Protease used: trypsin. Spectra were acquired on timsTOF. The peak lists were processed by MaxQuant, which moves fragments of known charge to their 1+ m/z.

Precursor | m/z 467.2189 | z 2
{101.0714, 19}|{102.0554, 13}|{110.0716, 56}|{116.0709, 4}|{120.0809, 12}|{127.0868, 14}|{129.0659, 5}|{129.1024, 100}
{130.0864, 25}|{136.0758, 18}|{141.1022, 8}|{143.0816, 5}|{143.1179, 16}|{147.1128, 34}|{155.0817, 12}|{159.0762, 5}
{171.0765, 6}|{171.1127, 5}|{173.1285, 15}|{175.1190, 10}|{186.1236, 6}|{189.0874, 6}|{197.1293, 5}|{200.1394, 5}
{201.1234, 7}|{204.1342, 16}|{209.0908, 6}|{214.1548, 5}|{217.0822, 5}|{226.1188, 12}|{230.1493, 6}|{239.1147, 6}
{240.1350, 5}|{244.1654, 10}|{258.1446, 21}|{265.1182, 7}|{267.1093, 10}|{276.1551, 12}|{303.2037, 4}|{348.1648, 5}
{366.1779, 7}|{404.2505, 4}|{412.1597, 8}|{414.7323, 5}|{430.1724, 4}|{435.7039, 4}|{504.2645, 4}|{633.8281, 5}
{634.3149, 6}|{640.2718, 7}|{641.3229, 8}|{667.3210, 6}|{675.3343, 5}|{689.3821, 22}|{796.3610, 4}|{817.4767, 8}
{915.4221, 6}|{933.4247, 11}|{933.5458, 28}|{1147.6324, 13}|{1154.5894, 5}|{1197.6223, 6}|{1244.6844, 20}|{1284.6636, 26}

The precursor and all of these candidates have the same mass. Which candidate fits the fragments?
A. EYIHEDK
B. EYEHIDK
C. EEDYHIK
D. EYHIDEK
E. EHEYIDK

D, peptide EYHIDEK. Matched ions (b and y): 2 for A, 2 for B, 2 for C, 5 for D and 3 for E.

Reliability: very strong
Identified fragments: a1+ at 102.0554, H immonium at 110.0716, y1-H2O+ at 129.1024, y1-NH3+ at 130.0864, Y immonium at 136.0758, y1+ at 147.1128, y2-H2O+ at 258.1446, a2+ at 265.1182, y2+ at 276.1551, int(HID) at 366.1779, b3-H2O+ at 412.1597, b3+ at 430.1724, y4+ at 504.2645, b5-H2O+ at 640.2718, y5+ at 641.3229, precursor+ at 933.4247